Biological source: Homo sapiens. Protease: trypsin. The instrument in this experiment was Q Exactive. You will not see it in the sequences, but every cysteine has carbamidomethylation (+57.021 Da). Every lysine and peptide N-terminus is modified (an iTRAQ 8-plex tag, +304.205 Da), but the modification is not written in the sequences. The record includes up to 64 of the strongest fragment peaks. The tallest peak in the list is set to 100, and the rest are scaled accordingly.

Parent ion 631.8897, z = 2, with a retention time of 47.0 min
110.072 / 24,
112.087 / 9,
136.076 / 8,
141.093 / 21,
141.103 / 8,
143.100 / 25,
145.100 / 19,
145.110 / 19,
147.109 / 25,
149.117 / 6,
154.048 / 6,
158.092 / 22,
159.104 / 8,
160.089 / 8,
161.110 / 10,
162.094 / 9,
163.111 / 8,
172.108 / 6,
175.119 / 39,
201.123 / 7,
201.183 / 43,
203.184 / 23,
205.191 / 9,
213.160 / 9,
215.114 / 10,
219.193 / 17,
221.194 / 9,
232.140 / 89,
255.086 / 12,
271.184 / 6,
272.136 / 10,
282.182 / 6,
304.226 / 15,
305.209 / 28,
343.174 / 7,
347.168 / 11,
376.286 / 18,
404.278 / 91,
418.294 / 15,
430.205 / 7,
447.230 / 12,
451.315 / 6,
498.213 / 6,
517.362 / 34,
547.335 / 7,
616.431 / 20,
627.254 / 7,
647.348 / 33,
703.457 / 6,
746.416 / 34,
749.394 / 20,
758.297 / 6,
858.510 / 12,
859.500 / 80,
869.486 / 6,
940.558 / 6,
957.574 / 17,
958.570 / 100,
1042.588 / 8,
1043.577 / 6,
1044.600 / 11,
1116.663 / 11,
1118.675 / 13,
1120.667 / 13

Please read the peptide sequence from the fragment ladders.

With m/z 631.8897 and charge 2+, the precursor has a neutral mass of 1261.765 Da.

y series, read from the C-terminus, beginning at water plus a proton (19.018):
y1 175.119: +156.101 = R
y2 232.140: +57.021 = G
y? 447.230: +215.090 = a gap that may be N + T, or Q + S (this step gives no order)
y? 647.348: +200.118 = a gap that may be L/I + S, or T + V (this step gives no order)
y? 746.416: +99.068 = V
y? 859.500: +113.084 = L/I
Intact peptide (MH+) less the final y ion: 403.27 = V with the terminal +304.21

The b ladder begins at 1.007 (a proton) and is read from the N-terminus:
b1 404.278: +403.271 = V with the terminal +304.21
b2 517.362: +113.084 = L/I
b3 616.431: +99.069 = V
b4 703.457: +87.026 = S

Joining the ladders at b 703.457 and y 447.230: 113.09 = L/I

Reading, N- to C-terminus: VLVSL{215.090}GR (unresolved stretches are given as masses). L stands for leucine or isoleucine, which have the same mass.

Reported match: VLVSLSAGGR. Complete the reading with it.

The gap of 215.090 is SAG, calculated 215.091.
Whole peptide: calculated 1261.766 Da, measured 1261.765.

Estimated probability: 0.99
Ion assignments: imm. R-NH3 at 112.087; y(1)-NH3 at 158.092; y(1) at 175.119; int. SL at 201.123; int. LV at 213.160; y(2)-NH3 at 215.114; y(2) at 232.140; y(3)-NH3 at 272.136; y(4)-NH3 at 343.174; a(1) at 376.286; b(1) at 404.278; y(5)-NH3 at 430.205; y(5) at 447.230; b(2) at 517.362; b(3) at 616.431; y(7) at 647.348; b(4) at 703.457; y(8) at 746.416; y(9) at 859.500